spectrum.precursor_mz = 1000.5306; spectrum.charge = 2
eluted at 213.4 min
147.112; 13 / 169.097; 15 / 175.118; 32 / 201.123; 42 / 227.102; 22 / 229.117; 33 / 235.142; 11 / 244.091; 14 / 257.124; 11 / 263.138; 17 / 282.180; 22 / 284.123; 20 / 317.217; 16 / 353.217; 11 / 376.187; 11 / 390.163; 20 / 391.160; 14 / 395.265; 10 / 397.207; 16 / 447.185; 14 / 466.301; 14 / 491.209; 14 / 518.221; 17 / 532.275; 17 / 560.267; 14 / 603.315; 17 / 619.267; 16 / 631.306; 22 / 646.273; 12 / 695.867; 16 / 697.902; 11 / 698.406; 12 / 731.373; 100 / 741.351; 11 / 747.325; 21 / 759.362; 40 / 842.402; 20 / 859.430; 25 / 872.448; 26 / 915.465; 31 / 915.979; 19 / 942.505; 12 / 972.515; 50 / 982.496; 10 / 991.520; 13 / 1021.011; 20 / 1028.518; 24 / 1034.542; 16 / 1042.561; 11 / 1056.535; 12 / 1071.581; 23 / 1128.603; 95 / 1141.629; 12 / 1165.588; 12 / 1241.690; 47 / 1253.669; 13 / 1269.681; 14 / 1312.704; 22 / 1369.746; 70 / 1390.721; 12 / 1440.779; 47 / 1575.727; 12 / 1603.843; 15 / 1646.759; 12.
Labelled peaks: [(731.373, "y7"), (1128.603, "y11"), (1369.746, "y14"), (972.515, "y9"), (1440.779, "y15"), (1241.690, "y12"), (759.362, "b8"), (915.465, "y18++"), (872.448, "b9"), (859.430, "y8"), (1071.581, "y10"), (227.102, "internal PE"), (631.306, "b6"), (284.123, "internal GPE"), (390.163, "internal PEY"), (842.402, "y8-NH3"), (603.315, "a6"), (532.275, "a5"), (518.221, "internal PEYAG"), (397.207, "b4"), (317.217, "y3"), (1603.843, "y16"), (1269.681, "b13"), (447.185, "internal GPEY"), (244.091, "internal ADG"), (560.267, "b5"), (991.520, "prec-H2O++"), (147.112, "y1"), (1141.629, "b12"), (741.351, "b8-H2O")]
ID: IGPEYAGALGVLQPMADGLK (confidence 99%)
Mods: none; Formula: C90H146N22O27S; Theoretical neutral mass: 1999.0448 Da; Bond coverage: 12 of 19; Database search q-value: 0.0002; Measured neutral mass: 1999.047 Da; Stretches of unproven order: I1-G2, P3-E4, G7-A8, P14-D17, G18-L19

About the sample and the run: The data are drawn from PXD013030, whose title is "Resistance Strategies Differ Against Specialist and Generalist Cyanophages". Experimental condition: organism: Synechococcus; treatment: cyanophage infection. Enzyme used for proteolysis: trypsin. Instrument and fragmentation method: Q Exactive, HCD.